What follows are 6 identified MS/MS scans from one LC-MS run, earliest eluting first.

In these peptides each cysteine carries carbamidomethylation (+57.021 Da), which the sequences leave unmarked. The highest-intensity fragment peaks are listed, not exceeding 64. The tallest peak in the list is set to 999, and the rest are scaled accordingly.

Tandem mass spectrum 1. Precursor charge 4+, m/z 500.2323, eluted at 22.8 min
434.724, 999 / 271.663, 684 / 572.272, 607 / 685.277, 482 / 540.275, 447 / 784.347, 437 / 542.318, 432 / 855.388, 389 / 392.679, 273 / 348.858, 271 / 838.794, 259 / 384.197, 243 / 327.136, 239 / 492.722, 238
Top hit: FHGPMDVAM(+15.99)GAPGGDPNRR [90%]
Mods: oxidation on M9
Chemical formula: C83H128N28O26S2
Calculated mass: 1996.8996 Da
Residues the ladder does not order: F1-D6, M9-A11, P12-D15, P16-R19
Fragment matches: y4²⁺ at 271.66, b7²⁺ at 392.68, y8²⁺ at 434.72, y11-CH4SO²⁺ at 540.28, y4 at 542.32, y11²⁺ at 572.27, b6 at 685.28, b7 at 784.35, b8 at 855.39

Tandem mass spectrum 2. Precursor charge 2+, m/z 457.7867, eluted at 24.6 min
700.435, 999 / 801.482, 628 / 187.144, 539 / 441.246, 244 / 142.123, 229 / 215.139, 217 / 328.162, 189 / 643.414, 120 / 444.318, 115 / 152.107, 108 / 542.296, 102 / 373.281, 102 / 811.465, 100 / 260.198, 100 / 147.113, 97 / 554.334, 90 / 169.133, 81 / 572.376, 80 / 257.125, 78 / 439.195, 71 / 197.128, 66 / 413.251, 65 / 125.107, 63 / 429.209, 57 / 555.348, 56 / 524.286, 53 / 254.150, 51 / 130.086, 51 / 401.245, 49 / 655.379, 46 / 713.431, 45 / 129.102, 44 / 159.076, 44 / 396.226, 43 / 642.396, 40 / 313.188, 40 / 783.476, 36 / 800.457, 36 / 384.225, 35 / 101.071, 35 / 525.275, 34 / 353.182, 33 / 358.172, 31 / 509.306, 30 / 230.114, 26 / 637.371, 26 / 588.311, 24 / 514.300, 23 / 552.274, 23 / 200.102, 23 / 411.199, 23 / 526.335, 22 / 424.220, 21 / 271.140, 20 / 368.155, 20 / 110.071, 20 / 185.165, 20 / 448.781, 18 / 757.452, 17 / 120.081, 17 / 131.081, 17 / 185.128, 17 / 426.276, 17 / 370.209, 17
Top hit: LTGAQALIK [99%]
Mods: none
Chemical formula: C41H75N11O12
Calculated mass: 913.5597 Da
Residues the ladder does not order: none
Fragment matches: imm Q at 101.07, y1-H2O at 129.10, y1-NH3 at 130.09, int TG-CO at 131.08, y1 at 147.11, int TG at 159.08, int AL at 185.13, a2 at 187.14, b2-H2O at 197.13, int AQ at 200.10, b2 at 215.14, int TGA at 230.11, b3-H2O at 254.15, int GAQ at 257.13, y2 at 260.20, int AQA at 271.14, int QAL at 313.19, int GAQA at 328.16, int TGAQ at 358.17, y3 at 373.28, int AQAL at 384.23, y8²⁺ at 401.25, y4 at 444.32, precursor-H2O²⁺ at 448.78, a6 at 514.30, b6-H2O at 524.29, b6 at 542.30, y5-NH3 at 555.35, y5 at 572.38, b7-H2O at 637.37, y6 at 643.41, b7 at 655.38, y7 at 700.44, y8-H2O at 783.48, y8 at 801.48

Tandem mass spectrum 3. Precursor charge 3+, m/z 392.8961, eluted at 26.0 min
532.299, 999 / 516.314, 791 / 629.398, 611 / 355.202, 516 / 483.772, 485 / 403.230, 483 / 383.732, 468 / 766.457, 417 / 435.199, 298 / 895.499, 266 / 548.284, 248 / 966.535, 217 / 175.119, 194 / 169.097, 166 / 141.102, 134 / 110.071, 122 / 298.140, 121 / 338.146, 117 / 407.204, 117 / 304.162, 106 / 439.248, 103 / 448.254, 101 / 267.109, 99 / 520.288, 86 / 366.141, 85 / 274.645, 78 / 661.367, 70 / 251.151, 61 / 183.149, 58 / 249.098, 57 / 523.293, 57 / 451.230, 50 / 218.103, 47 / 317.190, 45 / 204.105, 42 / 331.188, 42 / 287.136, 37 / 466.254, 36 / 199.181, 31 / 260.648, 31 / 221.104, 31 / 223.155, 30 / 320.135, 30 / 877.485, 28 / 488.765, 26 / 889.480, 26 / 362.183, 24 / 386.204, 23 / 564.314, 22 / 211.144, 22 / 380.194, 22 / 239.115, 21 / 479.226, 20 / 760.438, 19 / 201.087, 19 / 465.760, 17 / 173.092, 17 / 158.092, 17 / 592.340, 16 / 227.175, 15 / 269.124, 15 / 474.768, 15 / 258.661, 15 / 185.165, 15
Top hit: LPAEHLLVER [99%]
Mods: none
Chemical formula: C53H89N15O15
Calculated mass: 1175.6663 Da
Residues the ladder does not order: none
Fragment matches: imm H at 110.07, int PA-CO at 141.10, y1-NH3 at 158.09, int PA at 169.10, int AE-CO at 173.09, y1 at 175.12, a2 at 183.15, int LL-CO at 199.18, int AE at 201.09, b2 at 211.14, int HL-CO at 223.16, int LL at 227.18, int EH-CO at 239.12, int EH-H2O at 249.10, int HL at 251.15, y4²⁺ at 258.66, int EH at 267.11, b5²⁺ at 274.65, y2-NH3 at 287.14, int PAE at 298.14, y2 at 304.16, int AEH-H2O at 320.14, b6²⁺ at 331.19, int AEH at 338.15, y9³⁺ at 355.20, int EHL-H2O at 362.18, int EHL at 380.19, y6²⁺ at 383.73, y3-NH3 at 386.20, y3 at 403.23, int PAEH at 435.20, y7-H2O²⁺ at 439.25, y7²⁺ at 448.25, int AEHL at 451.23, y8-H2O²⁺ at 474.77, y8²⁺ at 483.77, y4 at 516.31, a5 at 520.29, y9-H2O²⁺ at 523.29, y9²⁺ at 532.30, b5 at 548.28, y5 at 629.40, b6 at 661.37, y6 at 766.46, y7-H2O at 877.49, y7 at 895.50, y8 at 966.54

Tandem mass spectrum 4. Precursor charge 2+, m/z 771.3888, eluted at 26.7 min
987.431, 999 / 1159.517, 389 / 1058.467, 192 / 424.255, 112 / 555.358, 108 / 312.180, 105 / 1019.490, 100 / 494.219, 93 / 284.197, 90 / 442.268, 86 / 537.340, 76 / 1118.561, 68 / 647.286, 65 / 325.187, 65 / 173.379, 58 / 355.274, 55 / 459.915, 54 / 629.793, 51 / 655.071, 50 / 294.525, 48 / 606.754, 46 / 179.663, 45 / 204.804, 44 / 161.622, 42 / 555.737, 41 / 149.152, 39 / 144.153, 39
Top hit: IGLVTAPGADYGDHR [90%]
Mods: none
Chemical formula: C67H104N20O22
Calculated mass: 1540.7634 Da
Residues the ladder does not order: I1-L3, P7-D10, Y11-D13, H14-R15
Fragment matches: b3 at 284.20, y2 at 312.18, y9²⁺ at 494.22, b6-H2O at 537.34, b6 at 555.36, y12²⁺ at 629.79, y5 at 647.29, y9 at 987.43, y10 at 1058.47, y11 at 1159.52

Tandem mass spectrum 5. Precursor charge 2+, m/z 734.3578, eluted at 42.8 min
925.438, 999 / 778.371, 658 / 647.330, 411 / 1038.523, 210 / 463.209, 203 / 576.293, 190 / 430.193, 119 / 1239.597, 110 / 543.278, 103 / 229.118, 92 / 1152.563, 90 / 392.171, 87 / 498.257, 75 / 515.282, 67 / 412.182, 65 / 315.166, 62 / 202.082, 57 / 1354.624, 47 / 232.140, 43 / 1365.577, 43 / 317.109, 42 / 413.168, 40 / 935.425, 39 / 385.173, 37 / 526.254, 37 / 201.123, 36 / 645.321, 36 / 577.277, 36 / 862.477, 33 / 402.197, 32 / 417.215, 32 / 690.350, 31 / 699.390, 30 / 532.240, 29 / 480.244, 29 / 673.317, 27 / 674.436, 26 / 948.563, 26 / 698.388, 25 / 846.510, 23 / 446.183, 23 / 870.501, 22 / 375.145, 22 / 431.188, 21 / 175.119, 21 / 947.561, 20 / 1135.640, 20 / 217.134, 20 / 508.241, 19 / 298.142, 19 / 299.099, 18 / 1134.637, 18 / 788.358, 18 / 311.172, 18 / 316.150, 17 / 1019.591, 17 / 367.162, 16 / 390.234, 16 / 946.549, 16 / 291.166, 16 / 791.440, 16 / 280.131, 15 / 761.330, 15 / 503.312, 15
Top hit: LDSNLFMALACGR [99%]
Mods: only the fixed ones
Chemical formula: C62H102N18O19S2
Calculated mass: 1466.7010 Da
Residues the ladder does not order: none
Fragment matches: y1 at 175.12, a2 at 201.12, int SN at 202.08, b2 at 229.12, y2 at 232.14, b3-H2O at 298.14, int DSN-H2O at 299.10, int SNL at 315.17, b3 at 316.15, int DSN at 317.11, y3-NH3 at 375.15, y3 at 392.17, a4 at 402.20, b4-H2O at 412.18, b4-NH3 at 413.17, b4 at 430.19, y4-NH3 at 446.18, y4 at 463.21, a5 at 515.28, b5-NH3 at 526.25, b5 at 543.28, y5 at 576.29, y6 at 647.33, b6-NH3 at 673.32, b6 at 690.35, y7 at 778.37, y8 at 925.44, y9 at 1038.52, y10 at 1152.56, y11 at 1239.60, y12 at 1354.62

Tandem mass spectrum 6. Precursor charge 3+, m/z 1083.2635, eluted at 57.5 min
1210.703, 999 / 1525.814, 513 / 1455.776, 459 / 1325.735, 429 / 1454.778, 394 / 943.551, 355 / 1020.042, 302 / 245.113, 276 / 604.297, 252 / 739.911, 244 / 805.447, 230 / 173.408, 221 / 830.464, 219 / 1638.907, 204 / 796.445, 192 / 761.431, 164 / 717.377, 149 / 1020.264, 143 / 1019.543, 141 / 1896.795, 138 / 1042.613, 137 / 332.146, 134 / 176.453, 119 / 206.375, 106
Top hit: AKLTIAQALNQALDSALAEDPAVIILGEDVGK [90%]
Mods: none
Chemical formula: C143H243N37O48
Calculated mass: 3246.7711 Da
Residues the ladder does not order: A1-A16, P21-A22, G27-K32
Fragment matches: y6 at 604.30, y7 at 717.38, b15-NH3²⁺ at 761.43, b16-H2O²⁺ at 796.45, b16²⁺ at 805.45, y8 at 830.46, y9 at 943.55, b20²⁺ at 1019.54, b20²⁺ isotope at 1020.04, y10 at 1042.61, y12 at 1210.70, y13 at 1325.74, y14 at 1454.78, y14 isotope at 1455.78, y15 at 1525.81, y16 at 1638.91

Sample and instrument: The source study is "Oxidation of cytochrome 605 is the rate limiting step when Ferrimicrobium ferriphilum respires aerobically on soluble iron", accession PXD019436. Taxon: Ferrimicrobium acidiphilum DSM 19497. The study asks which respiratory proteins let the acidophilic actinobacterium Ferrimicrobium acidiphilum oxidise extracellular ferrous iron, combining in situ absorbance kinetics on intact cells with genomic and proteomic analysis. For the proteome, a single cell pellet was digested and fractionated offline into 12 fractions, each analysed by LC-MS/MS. Sample details: strain: DSM 19497; material: cells. Peptides were produced with trypsin as the protease. Precursors were fragmented using HCD; instrument: Orbitrap Fusion.